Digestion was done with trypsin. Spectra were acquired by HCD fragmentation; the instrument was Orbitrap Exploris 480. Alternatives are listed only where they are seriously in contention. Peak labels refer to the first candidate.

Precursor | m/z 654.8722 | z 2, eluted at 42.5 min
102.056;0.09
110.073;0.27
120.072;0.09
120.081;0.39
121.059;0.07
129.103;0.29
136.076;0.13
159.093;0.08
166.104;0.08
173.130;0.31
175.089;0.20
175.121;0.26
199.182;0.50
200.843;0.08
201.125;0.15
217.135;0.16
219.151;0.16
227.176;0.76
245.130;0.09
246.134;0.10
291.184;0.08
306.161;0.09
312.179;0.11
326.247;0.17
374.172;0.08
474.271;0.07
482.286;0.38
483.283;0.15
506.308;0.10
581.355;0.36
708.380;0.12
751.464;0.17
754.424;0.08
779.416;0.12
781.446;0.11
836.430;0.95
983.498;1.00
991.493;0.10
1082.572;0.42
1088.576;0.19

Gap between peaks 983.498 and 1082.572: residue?
gap=99.074; residue=valine (V); residue mass=99.068

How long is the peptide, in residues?
Residue count: 12.

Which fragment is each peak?
m/z 175.12: y1
m/z 506.31: y4
m/z 708.38: y6
m/z 779.42: y7
m/z 836.43: y8
m/z 983.50: y9
m/z 1082.57: y10
m/z 227.18: b2
m/z 326.25: b3
m/z 199.18: a2
m/z 120.08: imm F

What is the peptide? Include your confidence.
{"LLVFGASDIFAR": "very strong"}

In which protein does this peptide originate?
Oxidoreductase (C3Y92_16660, A0A4P6HPT0, Solidesulfovibrio carbinolicus), residues 3 to 14.

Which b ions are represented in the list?
b2 and b3.

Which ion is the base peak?
Peak at m/z 983.498, assigned y9: the last 9 residues (FGASDIFAR), charge 1+.

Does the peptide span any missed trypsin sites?
Missed cleavages: none.